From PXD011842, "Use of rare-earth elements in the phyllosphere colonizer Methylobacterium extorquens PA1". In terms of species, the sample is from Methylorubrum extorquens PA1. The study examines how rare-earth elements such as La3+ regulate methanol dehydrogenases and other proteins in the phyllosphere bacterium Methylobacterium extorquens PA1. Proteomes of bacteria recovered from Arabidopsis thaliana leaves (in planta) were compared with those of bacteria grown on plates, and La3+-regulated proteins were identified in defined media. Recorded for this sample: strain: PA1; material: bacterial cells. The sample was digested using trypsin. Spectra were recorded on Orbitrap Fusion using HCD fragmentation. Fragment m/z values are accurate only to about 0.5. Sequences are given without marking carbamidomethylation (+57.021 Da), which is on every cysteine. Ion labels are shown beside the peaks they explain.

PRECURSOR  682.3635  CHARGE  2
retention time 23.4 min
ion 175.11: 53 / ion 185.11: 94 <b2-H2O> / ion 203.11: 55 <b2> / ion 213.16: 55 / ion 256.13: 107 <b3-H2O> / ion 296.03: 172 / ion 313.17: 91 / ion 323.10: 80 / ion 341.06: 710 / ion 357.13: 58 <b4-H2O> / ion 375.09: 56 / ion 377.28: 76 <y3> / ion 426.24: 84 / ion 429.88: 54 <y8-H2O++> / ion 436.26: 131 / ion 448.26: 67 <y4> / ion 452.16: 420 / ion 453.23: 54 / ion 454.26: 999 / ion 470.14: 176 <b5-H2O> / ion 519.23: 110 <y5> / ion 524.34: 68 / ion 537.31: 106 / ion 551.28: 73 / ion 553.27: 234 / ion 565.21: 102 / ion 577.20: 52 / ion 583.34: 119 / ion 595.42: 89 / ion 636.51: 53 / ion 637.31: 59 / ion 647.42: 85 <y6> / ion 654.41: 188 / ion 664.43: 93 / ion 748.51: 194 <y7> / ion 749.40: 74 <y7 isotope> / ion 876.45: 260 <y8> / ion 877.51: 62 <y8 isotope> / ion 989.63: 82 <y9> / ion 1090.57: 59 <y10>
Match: TTATLQTQAATTR [very high]
PTMs: none
Molecular formula: C55H98N18O22
Precursor error: +1.6 ppm
Share of listed intensity explained: 28%
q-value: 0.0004
Source protein: CbtB-domain containing protein (BK022_22960, A0A1S1P1A4)
Residues: 2-14
Neutral mass: 1362.712 Da